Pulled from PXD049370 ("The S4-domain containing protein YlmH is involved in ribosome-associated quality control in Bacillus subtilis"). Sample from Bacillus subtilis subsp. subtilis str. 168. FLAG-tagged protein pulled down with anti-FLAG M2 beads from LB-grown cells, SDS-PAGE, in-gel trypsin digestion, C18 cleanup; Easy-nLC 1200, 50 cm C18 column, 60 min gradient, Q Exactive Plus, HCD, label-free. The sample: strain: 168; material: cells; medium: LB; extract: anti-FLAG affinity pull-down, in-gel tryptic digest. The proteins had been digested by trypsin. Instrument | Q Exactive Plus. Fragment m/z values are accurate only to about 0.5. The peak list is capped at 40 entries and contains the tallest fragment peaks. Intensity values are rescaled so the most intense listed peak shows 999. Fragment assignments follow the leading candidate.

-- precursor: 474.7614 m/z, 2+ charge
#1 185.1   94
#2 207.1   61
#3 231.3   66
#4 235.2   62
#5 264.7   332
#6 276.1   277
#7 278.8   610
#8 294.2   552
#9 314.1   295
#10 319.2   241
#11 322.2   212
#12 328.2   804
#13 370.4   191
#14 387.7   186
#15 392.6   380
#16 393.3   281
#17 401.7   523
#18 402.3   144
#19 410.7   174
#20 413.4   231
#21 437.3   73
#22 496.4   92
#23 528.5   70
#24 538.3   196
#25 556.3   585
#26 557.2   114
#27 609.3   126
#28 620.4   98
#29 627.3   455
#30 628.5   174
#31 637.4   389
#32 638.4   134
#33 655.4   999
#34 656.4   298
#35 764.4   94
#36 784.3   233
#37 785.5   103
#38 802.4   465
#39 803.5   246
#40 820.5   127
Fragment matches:
b(5): 655.4
b(5)^2: 328.2
b(4)^2: 278.8
b(4): 556.3
y(2) or a(2): 294.2
b(6)^2: 401.7
b(6): 802.4
y(5): 627.3
b(5)-18: 637.4
b(5) 13C: 656.4
y(5)^2: 314.1
y(3): 393.3
y(2)-18: 276.1
b(6) 13C: 803.5
b(6)-18: 784.3
b(2): 322.2
b(4)-18: 538.3
y(5)-18: 609.3
b(4) 13C: 557.2
b(6)-18 13C: 785.5
y(6): 764.4
b(1): 185.1
Call: [Formyl]-RHPHVFK (90%)
PTMs: formylation on the N-terminus
Calculated monoisotopic mass: 947.5090 Da
Mass error: -0.8 ppm
Explained intensity: 74%
Bond coverage: 5 of 6
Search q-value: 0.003
From protein: Uncharacterized protein YabN (yabN, P37556)
Organism: Bacillus subtilis